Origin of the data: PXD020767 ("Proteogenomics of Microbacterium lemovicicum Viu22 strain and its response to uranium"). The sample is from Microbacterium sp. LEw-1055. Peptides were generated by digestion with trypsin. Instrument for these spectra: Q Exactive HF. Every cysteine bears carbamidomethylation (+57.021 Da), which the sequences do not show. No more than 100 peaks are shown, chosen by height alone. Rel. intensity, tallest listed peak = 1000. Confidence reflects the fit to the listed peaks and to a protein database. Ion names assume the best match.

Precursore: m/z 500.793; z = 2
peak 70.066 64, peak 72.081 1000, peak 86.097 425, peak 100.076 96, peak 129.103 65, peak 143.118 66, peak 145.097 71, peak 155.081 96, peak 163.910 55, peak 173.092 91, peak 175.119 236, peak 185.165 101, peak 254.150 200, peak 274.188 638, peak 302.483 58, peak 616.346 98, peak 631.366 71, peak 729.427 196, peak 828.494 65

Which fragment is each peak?
72.081 imm V, 274.188 y2, 86.097 imm L/I, 175.119 y1, 254.150 b3-H2O, 729.427 y6, 616.346 y5, 155.081 b2-H2O, 173.092 b2, 145.097 a2, 828.494 y7

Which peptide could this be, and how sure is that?
ATVIQVDVR, secure

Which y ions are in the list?
y1, y2, y5, y6 and y7.

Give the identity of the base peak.
m/z 72.081 is due to imm V, that is, the immonium ion of valine.